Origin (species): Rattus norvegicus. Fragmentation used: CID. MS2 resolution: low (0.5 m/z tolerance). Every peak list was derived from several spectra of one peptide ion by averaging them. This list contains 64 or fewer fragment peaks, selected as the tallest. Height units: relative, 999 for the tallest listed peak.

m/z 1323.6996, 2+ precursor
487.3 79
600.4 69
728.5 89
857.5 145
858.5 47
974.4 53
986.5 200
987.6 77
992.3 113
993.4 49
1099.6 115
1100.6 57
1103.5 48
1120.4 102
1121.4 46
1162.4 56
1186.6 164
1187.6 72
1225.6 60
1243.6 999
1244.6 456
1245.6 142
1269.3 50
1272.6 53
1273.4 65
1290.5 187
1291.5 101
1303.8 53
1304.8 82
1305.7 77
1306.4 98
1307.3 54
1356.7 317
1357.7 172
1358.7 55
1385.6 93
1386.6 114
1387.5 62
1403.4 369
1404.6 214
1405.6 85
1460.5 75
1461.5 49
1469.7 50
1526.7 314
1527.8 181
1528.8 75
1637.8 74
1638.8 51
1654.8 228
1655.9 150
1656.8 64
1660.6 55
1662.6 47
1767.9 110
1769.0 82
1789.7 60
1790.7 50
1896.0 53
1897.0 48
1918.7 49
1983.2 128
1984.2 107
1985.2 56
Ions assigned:
1243.6 y11
1244.6 y11 isotope
1403.4 b12
1356.7 y12
1526.7 y14
1654.8 y15
1404.6 b12 isotope
986.5 y8
1290.5 b11
1527.8 y14 isotope
1357.7 y12 isotope
1186.6 y10
1655.9 y15 isotope
857.5 y7
1983.2 y18
1099.6 y9
1386.6 b12-NH3
992.3 b8
1767.9 y16
1984.2 y18 isotope
1120.4 b9
1291.5 b11 isotope
1385.6 b12-H2O
728.5 y6
1769.0 y16 isotope
487.3 y4
987.6 y8 isotope
1460.5 b13
1637.8 y15-NH3
1187.6 y10 isotope
600.4 y5
1273.4 b11-NH3
1387.5 b12-NH3 isotope
1225.6 y11-H2O
1789.7 b16
1100.6 y9 isotope
1162.4 y21++
1660.6 b15
1896.0 y17
1272.6 b11-H2O
974.4 b8-H2O
1638.8 y15-NH3 isotope
1469.7 y13
1790.7 b16 isotope
993.4 b8 isotope
1461.5 b13 isotope
1918.7 b17
1103.5 b9-NH3
1897.0 y17 isotope
858.5 y7 isotope
1121.4 b9 isotope
Rank 1: YC[+57.0215]VQLSQIQGLIGSLEEQLAQLR (confident)
Modifications: carbamidomethylation on C2
Share of listed intensity explained: 88%
Bond coverage: 16 of 22